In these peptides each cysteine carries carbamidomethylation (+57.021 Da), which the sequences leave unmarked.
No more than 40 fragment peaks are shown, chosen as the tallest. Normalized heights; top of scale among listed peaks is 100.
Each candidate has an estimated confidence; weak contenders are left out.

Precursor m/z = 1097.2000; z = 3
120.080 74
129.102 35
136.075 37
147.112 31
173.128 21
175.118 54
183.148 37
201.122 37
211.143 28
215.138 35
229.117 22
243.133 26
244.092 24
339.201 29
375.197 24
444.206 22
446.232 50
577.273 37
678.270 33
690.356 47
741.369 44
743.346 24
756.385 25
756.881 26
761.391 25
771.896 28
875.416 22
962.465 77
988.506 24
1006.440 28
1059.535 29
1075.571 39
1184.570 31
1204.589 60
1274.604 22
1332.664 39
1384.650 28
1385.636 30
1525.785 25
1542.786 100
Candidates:
1. SLENPLSPFSSDINNMPLQELSNALMAAER selected as M+1 (prob. 0.90)
Modifications: none; Chemical formula: C140H226N38O49S2; Backbone bonds with an ion: 13 of 29
Assigned peaks: y1 175.118, y3 375.197, y4 446.232, y5 577.273, y6 690.356, y7 761.391, y9 962.465, y11 1204.589, y12 1332.664, y14 1542.786, y14++ 771.896, b2 201.122, b4 444.206, b7 741.369, a2 173.128, internal PL-CO 183.148, internal PL 211.143, internal LE-CO 215.138, internal DI 229.117, internal LE 243.133, internal EN 244.092, internal PLQ 339.201, Imm-F 120.080

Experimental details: The sample material stems from Homo sapiens. Sample conditions: run type: fraction series; strain: HEK293; material: cells; dose: 1 mg peptide; fraction: 01. Frag. method: HCD.